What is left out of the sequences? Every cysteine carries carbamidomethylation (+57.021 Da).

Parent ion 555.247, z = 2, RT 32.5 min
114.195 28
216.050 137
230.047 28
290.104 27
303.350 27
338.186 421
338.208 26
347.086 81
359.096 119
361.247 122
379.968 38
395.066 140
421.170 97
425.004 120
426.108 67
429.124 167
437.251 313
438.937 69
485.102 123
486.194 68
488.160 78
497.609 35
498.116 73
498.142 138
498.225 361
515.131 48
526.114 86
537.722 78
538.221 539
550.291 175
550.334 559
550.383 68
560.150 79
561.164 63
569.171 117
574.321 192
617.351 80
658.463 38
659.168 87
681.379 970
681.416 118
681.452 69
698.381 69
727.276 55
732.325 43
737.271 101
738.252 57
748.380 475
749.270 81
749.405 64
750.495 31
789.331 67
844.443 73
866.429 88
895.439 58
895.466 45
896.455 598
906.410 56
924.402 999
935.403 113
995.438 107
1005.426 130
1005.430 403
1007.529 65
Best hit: NAY(ph)MLVYR (confidence 99%)
Modified residues: phosphorylation on Y3
Cleavages seen: 6 of 7
Species: Homo sapiens
Observed mass: 1108.479 Da
Order not fixed by the main ion series: Y7-R8
Marked peaks:
114.195 28 unknown
216.050 137 unknown
230.047 28 unknown
290.104 27 unknown
303.350 27 unknown
338.186 421 y2
338.208 26 unknown
347.086 81 unknown
359.096 119 unknown
361.247 122 unknown
379.968 38 unknown
395.066 140 unknown
421.170 97 unknown
425.004 120 unknown
426.108 67 unknown
429.124 167 b3
437.251 313 y3
438.937 69 unknown
485.102 123 unknown
486.194 68 unknown
488.160 78 internal-Y(ph)ML
497.609 35 unknown
498.116 73 unknown
498.142 138 unknown
498.225 361 y7++
515.131 48 unknown
526.114 86 unknown
537.722 78 unknown
538.221 539 unknown
550.291 175 unknown
550.334 559 y4
550.383 68 unknown
560.150 79 b4
561.164 63 unknown
569.171 117 unknown
574.321 192 unknown
617.351 80 unknown
658.463 38 unknown
659.168 87 unknown
681.379 970 y5
681.416 118 unknown
681.452 69 unknown
698.381 69 unknown
727.276 55 unknown
732.325 43 unknown
737.271 101 unknown
738.252 57 unknown
748.380 475 unknown
749.270 81 unknown
749.405 64 unknown
750.495 31 unknown
789.331 67 unknown
844.443 73 unknown
866.429 88 unknown
895.439 58 unknown
895.466 45 unknown
896.455 598 unknown
906.410 56 unknown
924.402 999 y6
935.403 113 unknown
995.438 107 y7
1005.426 130 unknown
1005.430 403 unknown
1007.529 65 unknown

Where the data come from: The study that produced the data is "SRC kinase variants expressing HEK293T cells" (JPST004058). Organism: Homo sapiens. The peptides result from digestion with trypsin.